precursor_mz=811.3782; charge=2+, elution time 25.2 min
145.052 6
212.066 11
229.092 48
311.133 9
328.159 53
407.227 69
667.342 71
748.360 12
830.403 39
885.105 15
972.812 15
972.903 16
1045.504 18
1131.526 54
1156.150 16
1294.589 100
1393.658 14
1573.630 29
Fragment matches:
212.066: b2-NH3
229.092: b2
311.133: b3-NH3
328.159: b3
407.227: y3
667.342: y5
830.403: y6
1131.526: y9
1294.589: y10
1393.658: y11
Plausible peptides:
  NNVYSDVYPYPYK: 99%
Mods: none
Formula: C77H104N16O23
Theoretical neutral mass: 1620.7460 Da
Intensity explained: 79%
Species: Spironucleus salmonicida
Precursor neutral mass: 1620.742 Da
Order not shown by the fragments: S5-V7, P9-Y10, P11-K13

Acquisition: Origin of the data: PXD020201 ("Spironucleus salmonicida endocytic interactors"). The analysed material came from Spironucleus salmonicida. Native anti-HA co-immunoprecipitation from wild-type and HA-CHC transgenic S. salmonicida trophozoites without cross-linking; SDS-PAGE, Instant blue staining, in-gel trypsin digestion; label-free LC-MS/MS on Orbitrap Fusion Lumos; Scaffold spectral-count filtering. Experimental condition: extract: native anti-HA co-immunoprecipitation eluate. Proteins were subjected to digestion with trypsin. Instrument | Orbitrap Fusion Lumos.